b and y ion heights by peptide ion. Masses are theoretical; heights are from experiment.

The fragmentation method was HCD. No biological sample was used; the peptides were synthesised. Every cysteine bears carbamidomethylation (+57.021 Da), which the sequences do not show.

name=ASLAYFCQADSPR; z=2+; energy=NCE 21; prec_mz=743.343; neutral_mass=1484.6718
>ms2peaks
159.08 / 25 = b2
175.12 / 15 = y1
272.16 / 409 = b3
343.20 / 490 = b4
359.20 / 288 = y3
474.23 / 175 = y4
490.72 / 56 = y8^2
506.26 / 276 = b5
545.27 / 182 = y5
572.25 / 163 = y9^2
607.77 / 228 = y10^2
653.33 / 133 = b6
664.31 / 267 = y11^2
673.33 / 199 = y6
707.82 / 36 = y12^2
813.36 / 46 = b7
833.36 / 647 = y7
941.42 / 52 = b8
980.43 / 999 = y8
1012.46 / 62 = b9
1127.48 / 143 = b10
1143.49 / 808 = y9
1214.51 / 357 = b11
1214.53 / 357 = y10
1327.61 / 14 = y11

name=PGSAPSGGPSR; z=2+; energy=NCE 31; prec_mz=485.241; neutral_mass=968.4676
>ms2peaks
155.08 / 126 = b2
175.12 / 15 = y1
242.11 / 225 = b3
313.15 / 201 = b4
329.17 / 113 = y7^2
359.20 / 9 = y3
364.69 / 16 = y8^2
410.20 / 10 = b5
416.23 / 16 = y4
473.25 / 53 = y5
497.24 / 4 = b6
560.28 / 86 = y6
657.33 / 999 = y7
728.37 / 101 = y8
815.40 / 181 = y9
872.42 / 285 = y10

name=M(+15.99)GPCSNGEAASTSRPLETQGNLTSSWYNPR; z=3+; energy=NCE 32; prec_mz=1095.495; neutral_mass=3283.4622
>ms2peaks
175.12 / 176 = y1
205.06 / 367 = b2
272.17 / 581 = y2
302.12 / 275 = b3
386.21 / 301 = y3
549.28 / 217 = y4
735.36 / 295 = y5
909.42 / 479 = y7
1010.47 / 911 = y8
1104.05 / 169 = y19^2
1123.55 / 282 = y9
1147.56 / 684 = y20^2
1183.08 / 886 = y21^2
1218.60 / 966 = y22^2
1237.60 / 189 = y10
1283.12 / 210 = y23^2
1294.62 / 468 = y11
1311.63 / 999 = y24^2
1412.17 / 623 = y26^2
1422.68 / 341 = y12
1523.72 / 197 = y13

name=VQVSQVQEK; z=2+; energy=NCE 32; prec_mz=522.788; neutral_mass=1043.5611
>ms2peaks
147.11 / 58 = y1
228.13 / 999 = b2
276.16 / 87 = y2
316.17 / 14 = y5^2
327.20 / 91 = b3
359.69 / 15 = y6^2
404.21 / 229 = y3
414.23 / 80 = b4
473.25 / 22 = y8^2
503.28 / 192 = y4
542.29 / 63 = b5
631.34 / 74 = y5
641.36 / 11 = b6
718.37 / 584 = y6
769.42 / 5 = b7
817.44 / 980 = y7
945.50 / 44 = y8

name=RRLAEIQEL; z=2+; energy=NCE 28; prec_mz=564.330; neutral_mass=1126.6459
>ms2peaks
132.10 / 87 = y1
261.14 / 53 = y2
313.21 / 42 = b2
313.69 / 224 = b5^2
370.23 / 103 = b6^2
389.20 / 61 = y3
434.26 / 408 = b7^2
497.33 / 18 = b4
498.78 / 999 = b8^2
502.29 / 35 = y4
626.37 / 83 = b5
739.46 / 39 = b6
867.52 / 45 = b7
971.55 / 16 = y8

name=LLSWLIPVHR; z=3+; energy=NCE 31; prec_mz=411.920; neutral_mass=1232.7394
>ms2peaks
175.12 / 127 = y1
227.18 / 108 = b2
254.65 / 135 = y4^2
311.20 / 13 = y5^2
312.18 / 94 = y2
314.21 / 27 = b3
411.25 / 81 = y3
500.29 / 62 = b4
508.30 / 999 = y4
613.37 / 13 = b5
621.38 / 187 = y5
734.47 / 225 = y6
920.55 / 11 = y7
1007.58 / 3 = y8

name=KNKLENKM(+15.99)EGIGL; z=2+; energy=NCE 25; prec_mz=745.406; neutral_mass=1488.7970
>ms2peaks
302.21 / 47 = y3
371.24 / 49 = b3
566.29 / 87 = b9^2
594.81 / 81 = b10^2
613.37 / 71 = b5
624.34 / 83 = y11^2
651.35 / 999 = b11^2
679.86 / 296 = b12^2
681.36 / 265 = y12^2
855.50 / 54 = b7
877.44 / 80 = y8
1006.49 / 98 = y9
1119.57 / 73 = y10
1131.58 / 83 = b9

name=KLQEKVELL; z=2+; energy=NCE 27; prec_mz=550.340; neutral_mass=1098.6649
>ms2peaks
132.10 / 153 = y1
242.19 / 137 = b2
245.19 / 395 = y2
314.19 / 7 = b5^2
363.73 / 33 = b6^2
370.24 / 126 = b3
374.23 / 53 = y3
428.25 / 223 = b7^2
473.30 / 19 = y4
484.79 / 999 = b8^2
499.29 / 180 = b4
601.39 / 90 = y5
627.38 / 143 = b5
726.45 / 187 = b6
730.43 / 117 = y6
855.49 / 377 = b7
858.49 / 297 = y7
968.58 / 102 = b8
971.58 / 259 = y8

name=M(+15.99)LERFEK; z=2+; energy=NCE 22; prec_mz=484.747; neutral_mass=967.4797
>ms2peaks
147.11 / 954 = y1
261.13 / 250 = b2
276.16 / 300 = y2
390.17 / 186 = b3
411.69 / 263 = b6^2
423.22 / 74 = y3
579.32 / 305 = y4
693.34 / 177 = b5
708.37 / 476 = y5
821.45 / 164 = y6
822.38 / 999 = b6

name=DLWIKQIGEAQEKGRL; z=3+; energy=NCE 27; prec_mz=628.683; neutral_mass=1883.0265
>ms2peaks
132.10 / 31 = y1
229.12 / 136 = b2
237.16 / 23 = y4^2
301.68 / 27 = y5^2
345.22 / 102 = y3
365.71 / 55 = y6^2
401.23 / 335 = y7^2
415.20 / 442 = b3
465.75 / 34 = y8^2
473.32 / 145 = y4
494.26 / 194 = y9^2
528.28 / 100 = b4
542.30 / 45 = b9^2
550.81 / 111 = y10^2
602.36 / 188 = y5
614.84 / 309 = y11^2
656.38 / 17 = b5
678.88 / 999 = y12^2
730.42 / 124 = y6
735.43 / 620 = y13^2
784.44 / 87 = b6
801.46 / 96 = y7
828.47 / 435 = y14^2
897.52 / 49 = b7
930.50 / 29 = y8
954.54 / 15 = b8
987.52 / 109 = y9
1083.58 / 46 = b9
1100.61 / 40 = y10
1228.66 / 23 = y11